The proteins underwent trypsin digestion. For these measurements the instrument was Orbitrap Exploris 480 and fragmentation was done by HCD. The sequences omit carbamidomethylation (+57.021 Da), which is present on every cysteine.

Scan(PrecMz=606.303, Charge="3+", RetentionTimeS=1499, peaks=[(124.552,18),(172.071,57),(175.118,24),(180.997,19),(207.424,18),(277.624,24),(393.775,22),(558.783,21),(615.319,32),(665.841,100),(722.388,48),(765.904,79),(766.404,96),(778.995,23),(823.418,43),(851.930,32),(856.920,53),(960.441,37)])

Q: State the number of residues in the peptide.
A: 17 residues.

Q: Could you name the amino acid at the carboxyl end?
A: The residue is arginine (R).

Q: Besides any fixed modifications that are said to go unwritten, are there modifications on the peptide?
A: The answer is no.

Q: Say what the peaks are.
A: y1 at 175.118, y9 at 960.441, y10++ at 558.783, y11++ at 615.319, y12++ at 665.841, y13++ at 722.388, y14++ at 765.904, y15++ at 823.418, y16++ at 851.930, b2 at 172.071, y14++ isotope at 766.404

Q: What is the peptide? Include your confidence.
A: NGDSLTLRPEGTAACVR
Certainty: 0.99

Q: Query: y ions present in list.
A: y1, y9, y10, y11, y12, y13, y14, y15 and y16.

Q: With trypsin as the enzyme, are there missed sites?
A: None present.

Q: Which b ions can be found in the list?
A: b2.

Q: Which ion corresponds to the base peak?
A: mz=665.841; ion=y12++; description=the last 12 residues (TLRPEGTAACVR), charge 2+